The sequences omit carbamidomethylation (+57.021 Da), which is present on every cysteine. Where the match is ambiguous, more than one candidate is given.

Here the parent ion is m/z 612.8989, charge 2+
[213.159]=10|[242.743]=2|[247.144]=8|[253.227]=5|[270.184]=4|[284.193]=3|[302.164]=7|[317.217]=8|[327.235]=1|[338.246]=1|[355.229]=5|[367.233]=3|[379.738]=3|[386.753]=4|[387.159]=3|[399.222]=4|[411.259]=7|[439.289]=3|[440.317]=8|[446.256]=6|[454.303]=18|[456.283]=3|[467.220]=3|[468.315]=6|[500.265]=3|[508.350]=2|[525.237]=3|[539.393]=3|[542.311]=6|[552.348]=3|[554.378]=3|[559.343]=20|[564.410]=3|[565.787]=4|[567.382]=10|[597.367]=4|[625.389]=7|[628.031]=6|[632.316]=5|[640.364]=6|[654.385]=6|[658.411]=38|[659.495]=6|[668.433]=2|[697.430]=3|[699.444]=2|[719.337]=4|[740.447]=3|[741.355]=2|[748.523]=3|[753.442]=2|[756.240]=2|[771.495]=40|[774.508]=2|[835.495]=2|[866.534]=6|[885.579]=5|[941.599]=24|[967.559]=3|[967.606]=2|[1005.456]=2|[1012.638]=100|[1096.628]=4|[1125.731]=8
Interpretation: VIAGLIVLEGLK
Est. probability: 0.99
PTMs: none; Chemical formula: C58H105N13O15; Theoretical neutral mass: 1223.7853 Da; Mass error: -1.7 ppm; Share of listed intensity explained: 62%; From protein: SUMO-activating enzyme subunit 2 (Uba2, Q9Z1F9); Taxon: Mus musculus; Observed mass: 1223.783 Da; Specificity: one end was not made by the enzyme; Stretches of unproven order: G4-L5, G10-K12
Annotation:
317.217 y3 +GLK
446.256 y4 +E
559.343 y5 +L
658.411 y6 +V
771.495 y7 +I
941.599 y9 +GL
1012.638 y10 +A
1125.731 y11 +I
213.159 b2 +VI
284.193 b3 +A
454.303 b5 +GL
567.382 b6 +I
542.311 y5-NH3
539.393 a6
399.222 int. VLEG

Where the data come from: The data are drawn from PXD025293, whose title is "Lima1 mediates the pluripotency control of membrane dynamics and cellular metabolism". The sample is from Mus musculus. The sample: treatment: proximity-dependent biotinylation of Lima1 interactors; extract: anti-biotin antibody enrichment of biotinylated peptides. Proteolysis: trypsin. The spectra were recorded on timsTOF Pro. Peaks come from MaxQuant's processed lists, in which most multiply charged fragments are given as 1+.